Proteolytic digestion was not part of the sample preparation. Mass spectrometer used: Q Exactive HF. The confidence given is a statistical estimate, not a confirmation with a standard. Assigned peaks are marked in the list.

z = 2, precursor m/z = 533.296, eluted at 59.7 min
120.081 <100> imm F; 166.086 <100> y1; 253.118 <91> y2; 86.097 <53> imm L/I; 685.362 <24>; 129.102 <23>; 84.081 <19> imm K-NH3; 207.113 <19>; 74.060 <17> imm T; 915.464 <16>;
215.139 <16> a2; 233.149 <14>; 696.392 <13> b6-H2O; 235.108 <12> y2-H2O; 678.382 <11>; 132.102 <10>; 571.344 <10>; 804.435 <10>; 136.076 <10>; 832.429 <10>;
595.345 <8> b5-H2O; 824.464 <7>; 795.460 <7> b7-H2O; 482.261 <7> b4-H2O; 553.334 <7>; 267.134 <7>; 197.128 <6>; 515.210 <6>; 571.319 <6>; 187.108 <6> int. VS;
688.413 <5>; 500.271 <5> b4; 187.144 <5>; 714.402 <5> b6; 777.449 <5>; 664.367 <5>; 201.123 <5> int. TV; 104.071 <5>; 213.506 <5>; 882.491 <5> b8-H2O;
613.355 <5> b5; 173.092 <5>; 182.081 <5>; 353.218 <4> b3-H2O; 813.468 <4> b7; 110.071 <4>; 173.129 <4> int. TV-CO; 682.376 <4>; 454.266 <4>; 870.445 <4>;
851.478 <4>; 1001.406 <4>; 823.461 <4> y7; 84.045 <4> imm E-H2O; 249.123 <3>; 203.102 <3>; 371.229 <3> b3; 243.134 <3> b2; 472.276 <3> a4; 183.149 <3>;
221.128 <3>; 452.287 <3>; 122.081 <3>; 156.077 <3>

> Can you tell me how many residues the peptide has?
It contains 9 residues.

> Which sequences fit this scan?
EIKEITVSF, secure, 99%

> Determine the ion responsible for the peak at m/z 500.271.
m/z 500.271 is b4: the first 4 residues (EIKE), charge 1+.